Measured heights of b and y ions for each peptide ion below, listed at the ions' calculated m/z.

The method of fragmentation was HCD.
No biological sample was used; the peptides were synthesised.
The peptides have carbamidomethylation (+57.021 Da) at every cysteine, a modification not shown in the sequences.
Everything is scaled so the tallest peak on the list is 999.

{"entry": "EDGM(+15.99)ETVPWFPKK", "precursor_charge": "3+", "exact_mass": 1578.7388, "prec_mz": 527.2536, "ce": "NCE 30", "mz_array": [147.113, 245.077, 260.168, 275.208, 302.098, 372.261, 401.734, 449.134, 451.268, 519.329, 566.313, 578.176, 668.342, 679.224, 705.408, 725.855, 778.292, 802.461, 901.529, 1002.577, 1131.620], "intensity_array": [120, 20, 30, 40, 10, 500, 999, 40, 40, 350, 50, 40, 40, 90, 200, 10, 30, 879, 30, 20, 10], "assignment": ["y(1)+", "b(2)+", "y(4)++", "y(2)+", "b(3)+", "y(3)+", "y(6)++", "b(4)+", "y(7)++", "y(4)+", "y(9)++", "b(5)+", "y(11)++", "b(6)+", "y(5)+", "y(12)++", "b(7)+", "y(6)+", "y(7)+", "y(8)+", "y(9)+"]}

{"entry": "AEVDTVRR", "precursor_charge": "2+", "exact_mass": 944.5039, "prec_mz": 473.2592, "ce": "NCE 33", "mz_array": [175.119, 201.087, 266.172, 300.155, 373.219, 437.741, 531.336, 646.363, 745.432, 771.400], "intensity_array": [589, 819, 999, 60, 899, 190, 100, 110, 90, 260], "assignment": ["y(1)+", "b(2)+", "y(4)++", "b(3)+", "y(6)++", "y(7)++", "y(4)+", "y(5)+", "y(6)+", "b(7)+"]}

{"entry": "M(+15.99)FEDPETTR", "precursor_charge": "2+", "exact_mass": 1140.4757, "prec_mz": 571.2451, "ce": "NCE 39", "mz_array": [175.119, 276.167, 295.111, 302.158, 377.214, 424.154, 506.257, 603.310, 718.337, 847.379, 994.448], "intensity_array": [110, 30, 60, 30, 110, 40, 40, 999, 90, 80, 40], "assignment": ["y(1)+", "y(2)+", "b(2)+", "y(5)++", "y(3)+", "b(3)+", "y(4)+", "y(5)+", "y(6)+", "y(7)+", "y(8)+"]}

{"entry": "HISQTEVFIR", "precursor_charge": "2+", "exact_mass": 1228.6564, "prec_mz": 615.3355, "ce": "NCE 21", "mz_array": [175.119, 251.150, 288.203, 338.182, 435.271, 466.241, 534.340, 546.806, 663.382, 696.331, 764.430, 795.400, 892.489, 942.468, 979.521, 1055.552, 1092.605], "intensity_array": [30, 859, 10, 30, 20, 30, 40, 40, 20, 30, 40, 30, 50, 20, 999, 30, 130], "assignment": ["y(1)+", "b(2)+", "y(2)+", "b(3)+", "y(3)+", "b(4)+", "y(4)+", "y(9)++", "y(5)+", "b(6)+", "y(6)+", "b(7)+", "y(7)+", "b(8)+", "y(8)+", "b(9)+", "y(9)+"]}

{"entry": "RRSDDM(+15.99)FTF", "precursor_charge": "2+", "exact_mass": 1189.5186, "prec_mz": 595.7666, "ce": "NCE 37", "mz_array": [166.086, 258.138, 267.134, 313.210, 315.651, 389.169, 400.242, 462.703, 513.227, 515.268, 630.295], "intensity_array": [160, 360, 180, 40, 999, 80, 10, 30, 40, 70, 70], "assignment": ["y(1)+", "b(4)++", "y(2)+", "b(2)+", "b(5)++", "b(6)++", "b(3)+", "b(7)++", "b(8)++", "b(4)+", "b(5)+"]}

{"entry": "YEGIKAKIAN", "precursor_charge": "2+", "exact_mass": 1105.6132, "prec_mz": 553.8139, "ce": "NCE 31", "mz_array": [133.061, 204.098, 293.113, 317.182, 322.708, 350.135, 407.761, 445.277, 452.269, 463.219, 472.282, 487.787, 516.314, 644.409, 757.493, 790.446, 814.515, 903.530, 943.557], "intensity_array": [999, 260, 440, 40, 50, 310, 460, 60, 40, 40, 230, 170, 170, 350, 40, 110, 340, 120, 40], "assignment": ["y(1)+", "y(2)+", "b(2)+", "y(3)+", "y(6)++", "b(3)+", "y(8)++", "y(4)+", "b(8)++", "b(4)+", "y(9)++", "b(9)++", "y(5)+", "y(6)+", "y(7)+", "b(7)+", "y(8)+", "b(8)+", "y(9)+"]}

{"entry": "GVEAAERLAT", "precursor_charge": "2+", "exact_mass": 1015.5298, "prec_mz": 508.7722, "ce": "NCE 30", "mz_array": [120.066, 157.097, 191.103, 286.140, 330.687, 357.177, 413.725, 428.214, 430.727, 449.243, 460.288, 557.257, 589.330, 660.367, 713.358, 731.405, 826.442, 860.447, 897.479], "intensity_array": [649, 749, 120, 400, 40, 260, 30, 50, 20, 20, 140, 40, 430, 809, 180, 999, 180, 929, 230], "assignment": ["y(1)+", "b(2)+", "y(2)+", "b(3)+", "y(6)++", "b(4)+", "b(8)++", "b(5)+", "y(8)++", "b(9)++", "y(4)+", "b(6)+", "y(5)+", "y(6)+", "b(7)+", "y(7)+", "b(8)+", "y(8)+", "b(9)+"]}